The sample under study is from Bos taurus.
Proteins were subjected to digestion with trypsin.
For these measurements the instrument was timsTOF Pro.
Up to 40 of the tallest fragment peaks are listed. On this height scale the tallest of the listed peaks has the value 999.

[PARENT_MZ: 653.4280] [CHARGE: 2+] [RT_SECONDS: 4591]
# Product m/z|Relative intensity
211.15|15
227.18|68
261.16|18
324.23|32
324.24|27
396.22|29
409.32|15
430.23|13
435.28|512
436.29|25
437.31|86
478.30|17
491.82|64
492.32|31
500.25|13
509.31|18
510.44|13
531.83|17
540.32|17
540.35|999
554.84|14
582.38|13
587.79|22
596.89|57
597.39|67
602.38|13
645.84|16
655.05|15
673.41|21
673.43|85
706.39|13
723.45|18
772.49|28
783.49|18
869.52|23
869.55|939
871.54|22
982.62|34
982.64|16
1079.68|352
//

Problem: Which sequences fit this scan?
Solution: ILPLPVAQLLTK
Confidence: 0.99
Runners-up: none

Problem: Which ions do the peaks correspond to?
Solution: 602.38 -> y5+ | 673.43 -> y6+ | 772.49 -> y7+ | 869.55 -> y8+ | 435.28 -> y8++ | 982.64 -> y9+ | 491.82 -> y9++ | 1079.68 -> y10+ | 540.35 -> y10++ | 596.89 -> y11++ | 227.18 -> b2+ | 324.23 -> b3+ | 437.31 -> b4+ | 531.83 -> y10-NH3++ | 396.22 -> int PVAQ | 478.30 -> int PLPVA | 597.39 -> y11++ M+1

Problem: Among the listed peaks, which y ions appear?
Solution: y5, y6, y7, y8, y9, y10 and y11.

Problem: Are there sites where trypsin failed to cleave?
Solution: No.

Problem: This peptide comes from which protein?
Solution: All-trans-retinol 13,14-reductase (RETSAT, E1BDK9), residues 212 to 223.